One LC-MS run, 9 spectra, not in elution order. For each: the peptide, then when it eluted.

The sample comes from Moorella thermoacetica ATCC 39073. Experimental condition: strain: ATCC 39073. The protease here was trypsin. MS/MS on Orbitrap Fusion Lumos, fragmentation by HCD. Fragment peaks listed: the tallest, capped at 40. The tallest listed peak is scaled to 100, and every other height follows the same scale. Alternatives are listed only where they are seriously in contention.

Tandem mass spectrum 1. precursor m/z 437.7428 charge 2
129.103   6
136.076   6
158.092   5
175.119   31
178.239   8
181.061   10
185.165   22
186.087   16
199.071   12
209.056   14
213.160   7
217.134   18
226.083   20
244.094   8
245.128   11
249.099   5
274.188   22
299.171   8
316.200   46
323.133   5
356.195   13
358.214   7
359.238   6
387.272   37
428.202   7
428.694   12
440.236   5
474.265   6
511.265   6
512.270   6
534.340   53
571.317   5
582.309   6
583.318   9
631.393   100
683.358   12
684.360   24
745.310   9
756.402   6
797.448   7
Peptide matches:
1) ENPFIVR | high
Peak assignments: 175.119 y1 +R, 274.188 y2 +V, 387.272 y3 +I, 534.340 y4 +F, 631.393 y5 +P, 316.200 y5++, 244.094 b2 +EN, 158.092 y1-NH3, 226.083 b2-H2O, 323.133 b3-H2O, 185.165 IV-CO internal, 213.160 IV internal, 217.134 PF-CO internal, 245.128 PF internal, 358.214 PFI internal
RT: 44.2 min

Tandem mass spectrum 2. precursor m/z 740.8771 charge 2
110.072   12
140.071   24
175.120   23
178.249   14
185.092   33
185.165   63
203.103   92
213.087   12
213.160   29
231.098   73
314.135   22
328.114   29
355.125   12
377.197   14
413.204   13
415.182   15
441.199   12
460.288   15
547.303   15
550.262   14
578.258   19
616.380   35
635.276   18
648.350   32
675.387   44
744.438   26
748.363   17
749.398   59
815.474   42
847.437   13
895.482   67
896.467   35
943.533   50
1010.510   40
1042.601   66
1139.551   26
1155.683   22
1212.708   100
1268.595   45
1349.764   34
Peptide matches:
1) LVEENFTTAVMAR | high
Peak assignments: 175.120 y1 +R, 377.197 y3 +MA, 547.303 y5 +AV, 648.350 y6 +T, 749.398 y7 +T, 896.467 y8 +F, 1010.510 y9 +N, 1139.551 y10 +E, 1268.595 y11 +E, 213.160 b2 +LV, 185.165 a2
Looks chimeric with: TETTPDDIHGIVQAQGVLTAR/3 at m/z 741.39, with 231.098 b2, 460.288 y4, 616.380 y6, 744.438 y7, 815.474 y8, 943.533 y9, 1042.601 y10, 1155.683 y11, 1212.708 y12, 1349.764 y13
RT: 68.1 min

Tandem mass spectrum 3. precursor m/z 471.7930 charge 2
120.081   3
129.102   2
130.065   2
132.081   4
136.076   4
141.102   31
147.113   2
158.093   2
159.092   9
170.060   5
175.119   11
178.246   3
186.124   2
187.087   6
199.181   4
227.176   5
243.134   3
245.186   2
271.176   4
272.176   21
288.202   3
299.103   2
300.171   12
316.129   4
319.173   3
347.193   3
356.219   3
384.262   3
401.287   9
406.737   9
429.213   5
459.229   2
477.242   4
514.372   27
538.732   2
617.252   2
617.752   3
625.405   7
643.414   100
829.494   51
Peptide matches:
1) IWEIILR | high
Peak assignments: 175.119 y1 +R, 288.202 y2 +L, 401.287 y3 +I, 514.372 y4 +I, 643.414 y5 +E, 829.494 y6 +W, 300.171 b2 +IW, 429.213 b3 +E, 158.093 y1-NH3, 271.176 y2-NH3, 384.262 y3-NH3, 625.405 y5-H2O, 406.737 y6-NH3++, 272.176 a2, 199.181 II-CO internal, 227.176 II internal, 243.134 EI internal, 316.129 WE internal, 356.219 EII internal, 159.092 imm. W
RT: 86.5 min

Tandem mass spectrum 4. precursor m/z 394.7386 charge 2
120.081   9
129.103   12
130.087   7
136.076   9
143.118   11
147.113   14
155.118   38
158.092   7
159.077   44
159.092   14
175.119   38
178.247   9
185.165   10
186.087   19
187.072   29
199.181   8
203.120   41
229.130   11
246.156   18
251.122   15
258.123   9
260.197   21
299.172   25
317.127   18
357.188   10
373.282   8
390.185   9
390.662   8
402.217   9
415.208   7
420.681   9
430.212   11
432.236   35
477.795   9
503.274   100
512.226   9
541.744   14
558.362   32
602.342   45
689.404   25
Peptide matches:
1) VMANLLK | high
Peak assignments: 147.113 y1 +K, 260.197 y2 +L, 373.282 y3 +L, 558.362 y5 +AN, 689.404 y6 +M, 129.103 y1-H2O, 130.087 y1-NH3, 203.120 a2
RT: 35.4 min

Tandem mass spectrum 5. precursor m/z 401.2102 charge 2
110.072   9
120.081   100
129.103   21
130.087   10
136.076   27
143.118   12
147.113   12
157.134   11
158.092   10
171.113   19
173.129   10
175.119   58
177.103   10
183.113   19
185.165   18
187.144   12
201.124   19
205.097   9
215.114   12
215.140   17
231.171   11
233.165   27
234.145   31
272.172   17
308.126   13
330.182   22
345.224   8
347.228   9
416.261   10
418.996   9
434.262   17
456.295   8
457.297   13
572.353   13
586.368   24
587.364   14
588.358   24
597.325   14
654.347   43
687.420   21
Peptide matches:
1) FGYSISK | high
Peak assignments: 147.113 y1 +K, 234.145 y2 +S, 347.228 y3 +I, 434.262 y4 +S, 597.325 y5 +Y, 654.347 y6 +G, 205.097 b2 +FG, 129.103 y1-H2O, 130.087 y1-NH3, 177.103 a2, 308.126 GYS internal, 120.081 imm. F, 136.076 imm. Y
RT: 34.5 min

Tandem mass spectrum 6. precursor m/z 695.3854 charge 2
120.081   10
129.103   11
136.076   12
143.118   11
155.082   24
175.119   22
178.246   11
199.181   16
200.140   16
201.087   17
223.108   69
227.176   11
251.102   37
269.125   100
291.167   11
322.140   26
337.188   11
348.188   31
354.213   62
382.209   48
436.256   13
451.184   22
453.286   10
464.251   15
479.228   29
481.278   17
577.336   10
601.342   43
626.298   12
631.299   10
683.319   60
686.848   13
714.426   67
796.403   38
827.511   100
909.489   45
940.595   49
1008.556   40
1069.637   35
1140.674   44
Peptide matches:
1) PGNIVLIGFMGSGK | high
Peak assignments: 291.167 y3 +SGK, 348.188 y4 +G, 479.228 y5 +M, 626.298 y6 +F, 683.319 y7 +G, 796.403 y8 +I, 909.489 y9 +L, 1008.556 y10 +V, 155.082 b2 +PG, 269.125 b3 +N, 382.209 b4 +I, 481.278 b5 +V, 129.103 y1-H2O, 464.251 b5-NH3, 577.336 b6-NH3, 354.213 a4, 120.081 imm. F
RT: 90.2 min

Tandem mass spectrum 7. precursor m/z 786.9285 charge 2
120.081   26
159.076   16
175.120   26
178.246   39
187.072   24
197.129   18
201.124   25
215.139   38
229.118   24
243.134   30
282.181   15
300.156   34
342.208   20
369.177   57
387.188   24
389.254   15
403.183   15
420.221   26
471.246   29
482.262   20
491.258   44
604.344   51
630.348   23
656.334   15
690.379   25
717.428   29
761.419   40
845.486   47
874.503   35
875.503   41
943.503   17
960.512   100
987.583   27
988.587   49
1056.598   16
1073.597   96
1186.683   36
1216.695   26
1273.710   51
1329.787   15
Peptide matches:
1) DALSLLDQILASGTR | fairly high
Peak assignments: 175.120 y1 +R, 420.221 y4 +SGT, 491.258 y5 +A, 604.344 y6 +L, 717.428 y7 +I, 845.486 y8 +Q, 960.512 y9 +D, 1073.597 y10 +L, 1186.683 y11 +L, 1273.710 y12 +S, 187.072 b2 +DA, 300.156 b3 +L, 387.188 b4 +S, 369.177 b4-H2O, 482.262 b5-H2O, 159.076 a2, 201.124 LS internal, 229.118 LD internal
RT: 107.9 min

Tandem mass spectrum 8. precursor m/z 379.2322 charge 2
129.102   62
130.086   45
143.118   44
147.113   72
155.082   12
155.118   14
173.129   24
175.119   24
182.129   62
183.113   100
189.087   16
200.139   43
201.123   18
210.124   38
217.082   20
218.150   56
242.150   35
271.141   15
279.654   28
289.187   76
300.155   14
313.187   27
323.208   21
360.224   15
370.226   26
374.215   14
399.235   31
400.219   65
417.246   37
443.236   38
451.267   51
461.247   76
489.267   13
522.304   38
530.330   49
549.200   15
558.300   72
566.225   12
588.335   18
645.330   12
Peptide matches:
1) QVIQAAK | high
Peak assignments: 147.113 y1 +K, 218.150 y2 +A, 289.187 y3 +A, 417.246 y4 +Q, 530.330 y5 +I, 129.102 y1-H2O, 130.086 y1-NH3, 201.123 y2-NH3, 399.235 y4-H2O, 400.219 y4-NH3, 210.124 b2-H2O, 323.208 b3-H2O, 451.267 b4-H2O, 522.304 b5-H2O, 200.139 a2, 370.226 p-H2O++, 242.150 IQ internal, 271.141 QAA internal, 313.187 IQA internal
RT: 11.0 min

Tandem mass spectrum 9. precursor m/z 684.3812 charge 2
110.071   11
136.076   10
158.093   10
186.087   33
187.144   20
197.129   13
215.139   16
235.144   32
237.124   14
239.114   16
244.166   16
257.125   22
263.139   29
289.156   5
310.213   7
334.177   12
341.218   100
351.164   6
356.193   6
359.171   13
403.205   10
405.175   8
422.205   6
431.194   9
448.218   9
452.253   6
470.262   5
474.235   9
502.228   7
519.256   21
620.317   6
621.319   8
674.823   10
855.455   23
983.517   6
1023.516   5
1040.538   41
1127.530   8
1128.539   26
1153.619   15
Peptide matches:
1) LTLGQGNTLEPPK | high
Peak assignments: 244.166 y2 +PK, 341.218 y3 +P, 470.262 y4 +E, 855.455 y8, 983.517 y9 +Q, 1040.538 y10 +G, 1153.619 y11 +L, 215.139 b2 +LT, 452.253 y4-H2O, 1023.516 y10-NH3, 197.129 b2-H2O, 310.213 b3-H2O, 187.144 a2, 158.093 GQ-CO internal, 186.087 GQ internal, 356.193 LGQG internal
RT: 48.8 min